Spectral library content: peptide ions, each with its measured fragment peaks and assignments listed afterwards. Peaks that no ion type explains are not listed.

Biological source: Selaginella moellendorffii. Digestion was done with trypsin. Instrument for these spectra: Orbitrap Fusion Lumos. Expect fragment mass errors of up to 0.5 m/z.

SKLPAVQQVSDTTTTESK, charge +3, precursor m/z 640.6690
476.54, 72% [b9^2+]; 519.95, 37% [b10^2+]; 577.50, 23% [b11^2+]; 596.55, 40% [b6]; 628.21, 76% [b12^2+]; 796.82, 63% [y15^2+]; 844.30, 41% [b16^2+ or y16-H2O^2+]; 852.99, 48% [y16^2+]
882.56, 41% [y8]; 883.65, 23% [y8 isotope]; 951.75, 28% [b9]; 969.63, 100% [y9]; 970.71, 25% [y9 isotope]
Chance of being right: 0.99

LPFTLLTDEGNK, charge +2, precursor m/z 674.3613
441.38, 9% [b4-H2O]; 447.34, 27% [y4]; 459.42, 11% [b4]; 544.49, 12% [a5]; 554.53, 17% [b5-H2O]; 560.53, 12% [y10-H2O^2+]; 562.47, 18% [y5]; 572.53, 27% [b5]
609.18, 27% [y11-H2O^2+]; 618.13, 100% [y11^2+]; 663.42, 67% [y6]; 665.68, 80% [precursor-H2O^2+]; 685.63, 10% [b6]; 768.73, 8% [b7-H2O]; 776.55, 83% [y7]; 777.59, 30% [y7 isotope]
889.71, 50% [y8]; 890.73, 16% [y8 isotope]; 901.70, 29% [b8]; 902.63, 11% [b8 isotope]; 990.68, 56% [y9]; 991.63, 19% [y9 isotope]; 1030.78, 9% [b9]; 1087.78, 10% [b10]
1137.82, 49% [y10]; 1138.80, 20% [y10 isotope]; 1234.85, 8% [y11]
Chance of being right: 0.99

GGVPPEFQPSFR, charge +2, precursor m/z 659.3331
506.44, 3% [y4]; 553.10, 100% [y9^2+]; 634.48, 1% [y5]; 812.55, 3% [b8]; 813.56, 1% [b8 isotope]; 1007.73, 3% [y8]; 1008.66, 2% [y8 isotope]; 1104.78, 3% [y9]
1105.73, 1% [y9 isotope]
Chance of being right: 0.99

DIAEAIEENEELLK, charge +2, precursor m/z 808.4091
613.52, 70% [b6]; 694.45, 49% [y12^2+]; 745.49, 29% [y6]; 751.33, 23% [y13^2+]; 799.78, 78% [precursor-H2O^2+]; 874.68, 51% [y7]; 1003.71, 100% [y8]; 1004.68, 23% [y8 isotope]
1116.78, 44% [y9]; 1117.80, 29% [y9 isotope]; 1187.90, 24% [y10]; 1356.78, 21% [b12]; 1470.00, 28% [b13]
Chance of being right: 0.99

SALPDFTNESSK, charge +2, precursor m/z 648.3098
272.18, 8% [b3]; 512.97, 100% [y9^2+]; 564.30, 7% [y5]; 569.60, 39% [y10^2+]; 665.45, 3% [y6]; 732.36, 3% [b7]; 927.59, 4% [y8]; 1024.64, 86% [y9]
1025.67, 35% [y9 isotope]
Chance of being right: 0.99